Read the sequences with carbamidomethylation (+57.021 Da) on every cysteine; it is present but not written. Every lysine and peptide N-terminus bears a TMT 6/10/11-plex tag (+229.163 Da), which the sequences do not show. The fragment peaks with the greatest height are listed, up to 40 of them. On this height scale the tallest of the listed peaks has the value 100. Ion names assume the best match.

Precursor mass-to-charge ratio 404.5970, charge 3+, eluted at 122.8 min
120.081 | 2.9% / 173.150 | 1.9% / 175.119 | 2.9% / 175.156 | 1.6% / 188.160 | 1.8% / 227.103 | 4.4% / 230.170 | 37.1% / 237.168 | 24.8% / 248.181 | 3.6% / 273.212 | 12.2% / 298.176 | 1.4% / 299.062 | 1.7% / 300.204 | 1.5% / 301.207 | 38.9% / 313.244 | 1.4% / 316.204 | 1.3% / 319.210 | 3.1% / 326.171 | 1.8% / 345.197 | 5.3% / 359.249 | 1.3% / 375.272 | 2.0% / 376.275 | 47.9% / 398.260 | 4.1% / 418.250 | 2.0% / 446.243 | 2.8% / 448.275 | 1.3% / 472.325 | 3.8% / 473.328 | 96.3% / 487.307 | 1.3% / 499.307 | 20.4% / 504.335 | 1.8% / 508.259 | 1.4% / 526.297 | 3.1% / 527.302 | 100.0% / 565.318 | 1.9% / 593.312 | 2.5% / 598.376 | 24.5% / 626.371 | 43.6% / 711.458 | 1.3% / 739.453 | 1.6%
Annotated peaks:
- 227.103: PE internal
- 230.170: whole tag
- 237.168: y2²⁺
- 273.212: a1
- 301.207: b1
- 326.171: PEV internal
- 359.249: y1-NH3
- 376.275: y1
- 398.260: b2
- 473.328: y2
- 499.307: a3
- 527.302: b3
- 598.376: a4
- 626.371: b4
- 711.458: a5
- 739.453: b5
Possible identities:
  APEVLPK [0.99]
PTMs: only the fixed ones | Molecular formula: C51[13C]8H100N10[15N]2O14 | Monoisotopic mass: 1210.7691 Da | Share of listed intensity explained: 89% | From protein: Cytochrome c oxidase subunit 6C (COX6C, P09669) | Species: Homo sapiens | Residues the ladder does not order: none

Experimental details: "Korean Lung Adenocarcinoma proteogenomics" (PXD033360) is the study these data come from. The sample under study is from Homo sapiens. Experimental condition: material: lung tissue; clinical group: never-smoker lung adenocarcinoma without EGFR or ALK alteration; extract: tryptic peptides, high-pH reversed-phase fraction, global proteome; fraction: 1. Digestion enzyme: trypsin. Precursors were fragmented using HCD; instrument: Q Exactive.